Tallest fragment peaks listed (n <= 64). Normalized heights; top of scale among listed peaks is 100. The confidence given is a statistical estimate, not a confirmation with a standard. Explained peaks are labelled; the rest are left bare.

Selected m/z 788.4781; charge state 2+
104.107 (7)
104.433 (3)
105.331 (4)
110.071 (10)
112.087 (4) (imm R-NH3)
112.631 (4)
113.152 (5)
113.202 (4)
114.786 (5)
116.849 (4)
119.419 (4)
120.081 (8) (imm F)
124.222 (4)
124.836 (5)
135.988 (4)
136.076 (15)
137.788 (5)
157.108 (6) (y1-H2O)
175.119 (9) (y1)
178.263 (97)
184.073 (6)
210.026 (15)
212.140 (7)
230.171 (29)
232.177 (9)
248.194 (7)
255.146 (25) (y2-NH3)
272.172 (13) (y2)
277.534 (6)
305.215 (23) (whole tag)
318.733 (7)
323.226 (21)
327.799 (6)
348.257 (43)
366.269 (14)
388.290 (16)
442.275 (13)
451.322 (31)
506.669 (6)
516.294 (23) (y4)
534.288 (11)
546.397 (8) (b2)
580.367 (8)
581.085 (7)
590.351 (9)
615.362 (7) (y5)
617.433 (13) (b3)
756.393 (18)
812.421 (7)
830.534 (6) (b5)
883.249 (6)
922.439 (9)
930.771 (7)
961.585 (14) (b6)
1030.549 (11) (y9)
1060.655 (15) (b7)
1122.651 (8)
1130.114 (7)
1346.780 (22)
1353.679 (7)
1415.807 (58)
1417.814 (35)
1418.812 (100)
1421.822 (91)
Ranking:
1. K[+304.2071]LAVNMVPFPR - 70%
2. [+304.2071]-KLAVNMVPFPR - 5%
Observed mass: 1574.942 Da

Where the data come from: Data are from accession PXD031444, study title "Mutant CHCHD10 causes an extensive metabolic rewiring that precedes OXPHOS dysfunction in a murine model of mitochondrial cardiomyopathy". Sample: Mus musculus. Sample details: material: heart. The peptides come from proteins digested with trypsin. The mass spectrometer used was Orbitrap Fusion Lumos, with HCD as the fragmentation method.